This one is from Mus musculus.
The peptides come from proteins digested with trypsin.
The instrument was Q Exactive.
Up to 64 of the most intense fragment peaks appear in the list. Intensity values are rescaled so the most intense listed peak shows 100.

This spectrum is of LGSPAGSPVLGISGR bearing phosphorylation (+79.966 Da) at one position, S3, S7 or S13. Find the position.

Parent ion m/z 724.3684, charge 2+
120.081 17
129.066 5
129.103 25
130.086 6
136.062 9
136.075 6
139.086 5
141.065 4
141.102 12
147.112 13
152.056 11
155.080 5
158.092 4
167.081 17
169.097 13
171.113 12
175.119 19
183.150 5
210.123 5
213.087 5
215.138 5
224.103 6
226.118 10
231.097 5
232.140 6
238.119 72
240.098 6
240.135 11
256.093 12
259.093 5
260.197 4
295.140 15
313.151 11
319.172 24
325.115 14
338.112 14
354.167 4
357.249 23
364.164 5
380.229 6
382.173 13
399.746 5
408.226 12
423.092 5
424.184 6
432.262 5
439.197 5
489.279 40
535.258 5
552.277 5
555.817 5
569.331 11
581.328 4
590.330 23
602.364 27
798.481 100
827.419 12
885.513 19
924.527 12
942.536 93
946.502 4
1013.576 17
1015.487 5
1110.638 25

The peptide is LGS[+79.9663]PAGSPVLGISGR; the site is S3. Localization to S3 is in line with y9+ at 885.513, y10+ at 942.536 and y12+ at 1110.638; localization to S7 is not. Ion(s) y5+ at 489.279, y8+ at 798.481 and y10+ at 942.536: match for S3, no match for S13.

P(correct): 0.99
Labelled peaks: 175.119 (y1+), 232.140 (y2+), 319.172 (y3+), 432.262 (y4+), 489.279 (y5+), 602.364 (y6+), 798.481 (y8+), 399.746 (y8++), 885.513 (y9+), 942.536 (y10+), 1013.576 (y11+), 1110.638 (y12+), 555.817 (y12++), 171.113 (b2+), 338.112 (b3+), 158.092 (y1-NH3+), 924.527 (y10-H2O+), 590.330 (y13-H3PO4++), 240.135 (b3-H3PO4+), 408.226 (b5-H3PO4+), 552.277 (b7-H3PO4+), 129.066 (internal-AG), 141.102 (internal-PA-CO), 169.097 (internal-PA), 226.118 (internal-PAG), 313.151 (internal-PAGS)